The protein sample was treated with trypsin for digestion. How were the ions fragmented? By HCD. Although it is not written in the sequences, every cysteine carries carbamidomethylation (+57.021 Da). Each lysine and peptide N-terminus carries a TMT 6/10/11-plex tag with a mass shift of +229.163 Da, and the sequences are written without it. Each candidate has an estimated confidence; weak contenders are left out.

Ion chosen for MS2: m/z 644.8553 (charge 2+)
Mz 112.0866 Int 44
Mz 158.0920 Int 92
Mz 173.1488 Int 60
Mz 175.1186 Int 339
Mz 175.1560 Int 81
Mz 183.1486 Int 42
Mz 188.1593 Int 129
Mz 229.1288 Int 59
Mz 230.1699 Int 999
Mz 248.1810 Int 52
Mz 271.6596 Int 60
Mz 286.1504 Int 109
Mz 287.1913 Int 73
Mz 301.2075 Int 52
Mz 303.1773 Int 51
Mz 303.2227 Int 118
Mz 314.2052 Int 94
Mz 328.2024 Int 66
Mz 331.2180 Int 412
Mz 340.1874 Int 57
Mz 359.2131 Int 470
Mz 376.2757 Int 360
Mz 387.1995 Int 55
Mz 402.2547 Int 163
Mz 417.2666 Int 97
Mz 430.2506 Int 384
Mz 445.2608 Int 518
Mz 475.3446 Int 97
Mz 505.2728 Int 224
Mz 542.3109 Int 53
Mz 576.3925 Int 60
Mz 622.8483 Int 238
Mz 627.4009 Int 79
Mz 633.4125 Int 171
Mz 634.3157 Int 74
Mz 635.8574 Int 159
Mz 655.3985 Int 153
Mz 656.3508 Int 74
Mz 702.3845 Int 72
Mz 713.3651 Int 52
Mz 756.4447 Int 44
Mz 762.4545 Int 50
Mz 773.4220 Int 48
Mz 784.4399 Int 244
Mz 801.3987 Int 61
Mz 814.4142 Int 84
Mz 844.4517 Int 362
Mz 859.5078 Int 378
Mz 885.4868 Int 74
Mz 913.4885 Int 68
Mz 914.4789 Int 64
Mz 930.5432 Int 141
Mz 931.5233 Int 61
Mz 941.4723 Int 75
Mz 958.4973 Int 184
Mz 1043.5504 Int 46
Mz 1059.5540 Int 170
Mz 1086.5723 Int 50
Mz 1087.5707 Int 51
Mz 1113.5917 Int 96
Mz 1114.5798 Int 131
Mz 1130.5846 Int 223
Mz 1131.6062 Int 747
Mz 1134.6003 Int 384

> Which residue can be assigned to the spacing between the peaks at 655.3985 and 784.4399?
Observed difference: 129.0414. Matching residue: glutamate (E). Residue mass: 129.0426.

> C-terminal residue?
R = arginine.

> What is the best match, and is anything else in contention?
TNPIETTGAR (confidence 0.99)

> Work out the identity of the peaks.
immonium R-NH3 (112.0866); y1-NH3 (158.0920); y1 (175.1186); y2-NH3 (229.1288); cleaved tag (230.1699); y3-NH3 (286.1504); y3 (303.1773); a1 (303.2227); b1 (331.2180); internal PIE (340.1874); y4-NH3 (387.1995); a2 (417.2666); b2 (445.2608); y5 (505.2728); b3 (542.3109); a4 (627.4009); y6 (634.3157); p-H2O++ (635.8574); b4 (655.3985); a5 (756.4447); b5 (784.4399); y8 (844.4517); b6 (885.4868); y9-NH3 (941.4723); y9 (958.4973); b8 (1043.5504)

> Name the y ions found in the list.
y1, y3, y5, y6, y8 and y9.

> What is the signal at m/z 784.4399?
Identity of m/z 784.4399: b5 - the first 5 residues (TNPIE), charge 1+.

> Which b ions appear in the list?
b1, b2, b3, b4, b5, b6 and b8.

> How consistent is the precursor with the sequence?
We calculate m/z 644.8566, so the error is -2.0 ppm.